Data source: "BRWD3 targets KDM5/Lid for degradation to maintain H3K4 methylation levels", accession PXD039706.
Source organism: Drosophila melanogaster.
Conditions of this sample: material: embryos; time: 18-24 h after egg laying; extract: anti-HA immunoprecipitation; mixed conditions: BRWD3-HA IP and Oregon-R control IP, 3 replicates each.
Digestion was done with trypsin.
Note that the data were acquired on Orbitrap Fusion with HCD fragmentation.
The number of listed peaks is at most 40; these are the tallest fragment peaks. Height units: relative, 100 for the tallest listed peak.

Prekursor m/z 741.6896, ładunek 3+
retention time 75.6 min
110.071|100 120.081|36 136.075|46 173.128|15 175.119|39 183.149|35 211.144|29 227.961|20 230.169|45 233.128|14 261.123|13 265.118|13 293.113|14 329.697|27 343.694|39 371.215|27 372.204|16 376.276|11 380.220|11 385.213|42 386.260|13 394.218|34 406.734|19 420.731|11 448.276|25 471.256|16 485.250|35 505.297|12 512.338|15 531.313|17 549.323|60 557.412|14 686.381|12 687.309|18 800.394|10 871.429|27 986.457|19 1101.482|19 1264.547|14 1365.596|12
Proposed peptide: (tmt)-AFTHTATYDDAISDYFR
Conf.: almost certain
Close rivals: none
Mods: a TMT 6/10/11-plex tag on the N-terminus
Precursor error: -0.6 ppm
Share of listed intensity explained: 69%
Protein: Bifunctional purine biosynthesis protein ATIC (BEST:GH11240, Q9VC18)
Residues: 176-192
Protein's organism: Drosophila melanogaster
Neutral mass: 2222.047 Da
Peak identities: 110.071 imm. H; 120.081 imm. F; 136.075 imm. Y; 175.119 y1; 230.169 whole tag; 265.118 int TY; 343.694 b4^2; 385.213 b5-H2O^2; 394.218 b5^2; 420.731 b6-H2O^2; 448.276 b2; 471.256 b7-H2O^2; 485.250 y3; 531.313 b3-H2O; 549.323 b3; 686.381 b4; 687.309 y5; 800.394 y6; 871.429 y7; 986.457 y8; 1101.482 y9; 1264.547 y10; 1365.596 y11